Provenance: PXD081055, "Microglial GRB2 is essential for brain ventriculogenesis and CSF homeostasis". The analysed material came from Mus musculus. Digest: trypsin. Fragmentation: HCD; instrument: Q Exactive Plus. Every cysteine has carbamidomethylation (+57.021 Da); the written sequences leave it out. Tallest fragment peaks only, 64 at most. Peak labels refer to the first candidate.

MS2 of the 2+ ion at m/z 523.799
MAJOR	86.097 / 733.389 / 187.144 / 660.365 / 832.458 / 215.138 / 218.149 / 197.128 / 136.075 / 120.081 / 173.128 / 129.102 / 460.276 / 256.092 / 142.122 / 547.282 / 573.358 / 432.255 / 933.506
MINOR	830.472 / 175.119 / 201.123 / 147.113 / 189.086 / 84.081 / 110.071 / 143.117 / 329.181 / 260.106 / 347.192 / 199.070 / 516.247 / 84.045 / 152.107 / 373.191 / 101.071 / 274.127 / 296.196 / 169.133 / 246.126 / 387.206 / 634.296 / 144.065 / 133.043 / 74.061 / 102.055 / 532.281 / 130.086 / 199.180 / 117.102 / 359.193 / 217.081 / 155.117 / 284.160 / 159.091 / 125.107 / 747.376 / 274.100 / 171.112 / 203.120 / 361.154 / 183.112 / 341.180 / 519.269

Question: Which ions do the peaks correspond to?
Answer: 147.113 -> y1 | 218.149 -> y2 | 347.192 -> y3 | 460.276 -> y4 | 573.358 -> y5 | 733.389 -> y6 | 832.458 -> y7 | 933.506 -> y8 | 215.138 -> b2 | 129.102 -> y1-H2O | 130.086 -> y1-NH3 | 201.123 -> y2-NH3 | 329.181 -> y3-H2O | 197.128 -> b2-H2O | 296.196 -> b3-H2O | 187.144 -> a2 | 260.106 -> internal-VC | 361.154 -> internal-TVC | 373.191 -> internal-VCI | 387.206 -> internal-CIL | 516.247 -> internal-CILE | 74.061 -> T immonium | 84.045 -> E-H2O immonium | 84.081 -> K-NH3 immonium | 86.097 -> L/I immonium | 102.055 -> E immonium | 133.043 -> C(cam) immonium

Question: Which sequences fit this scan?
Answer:
- LTVCILEAK (very strong)

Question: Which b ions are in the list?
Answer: b2.

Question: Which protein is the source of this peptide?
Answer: Synaptotagmin-2 (Syt2, P46097), residues 290 to 298.

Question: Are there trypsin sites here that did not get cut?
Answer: Missed cleavages: none.